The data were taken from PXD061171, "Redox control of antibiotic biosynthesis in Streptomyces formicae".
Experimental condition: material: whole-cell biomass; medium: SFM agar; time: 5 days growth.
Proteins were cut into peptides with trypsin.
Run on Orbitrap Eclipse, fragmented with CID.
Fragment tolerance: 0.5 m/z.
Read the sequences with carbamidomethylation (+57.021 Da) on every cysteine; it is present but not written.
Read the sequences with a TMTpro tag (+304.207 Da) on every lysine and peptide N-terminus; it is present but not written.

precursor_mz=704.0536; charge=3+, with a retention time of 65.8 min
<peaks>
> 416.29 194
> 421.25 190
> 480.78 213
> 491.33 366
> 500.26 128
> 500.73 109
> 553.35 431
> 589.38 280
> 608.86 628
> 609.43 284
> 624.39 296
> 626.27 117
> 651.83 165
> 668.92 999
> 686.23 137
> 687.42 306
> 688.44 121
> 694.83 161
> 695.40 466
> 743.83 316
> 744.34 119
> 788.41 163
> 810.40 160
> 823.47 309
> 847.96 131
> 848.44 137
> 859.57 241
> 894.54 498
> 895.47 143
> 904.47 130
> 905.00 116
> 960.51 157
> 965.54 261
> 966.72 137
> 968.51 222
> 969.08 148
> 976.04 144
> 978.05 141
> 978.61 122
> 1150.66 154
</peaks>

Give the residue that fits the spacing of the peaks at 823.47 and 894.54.
Taking the difference yields 71.07, in agreement with alanine (A), residue mass 71.04.

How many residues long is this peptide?
17 residues long.

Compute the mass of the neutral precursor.
Mass (neutral) 2109.139 Da, computed as (m/z − 1.00728) × 3.

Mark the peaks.
- y(3), 416.29
- b(1), 491.33
- y(4), 553.35
- b(9)^2, 608.86
- y(5), 624.39
- y(12)^2, 626.27
- b(3), 687.42
- b(3)+i, 688.44
- y(6), 695.40
- b(12)^2, 743.83
- b(4), 788.41
- y(16)^2, 810.40
- y(7), 823.47
- b(14)^2, 848.44
- b(5), 859.57
- y(8), 894.54
- y(8)+i, 895.47
- b(15)^2, 904.47
- b(6), 960.51
- y(9), 965.54
- y(9)+i, 966.72
- b(16)^2, 968.51
- y(11), 1150.66

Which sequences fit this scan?
WPVTATGQAAQAAHLQR [99%]

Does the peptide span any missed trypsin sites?
No, none.

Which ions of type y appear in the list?
y3, y4, y5, y6, y7, y8, y9, y11, y12 and y16.

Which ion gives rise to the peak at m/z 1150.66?
m/z 1150.66 is labelled y(11), which refers to the last 11 residues (GQAAQAAHLQR), charge 1+.

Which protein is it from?
Homogentisate 1,2-dioxygenase (hmgA, A0A291Q4I3), residues 410 to 426.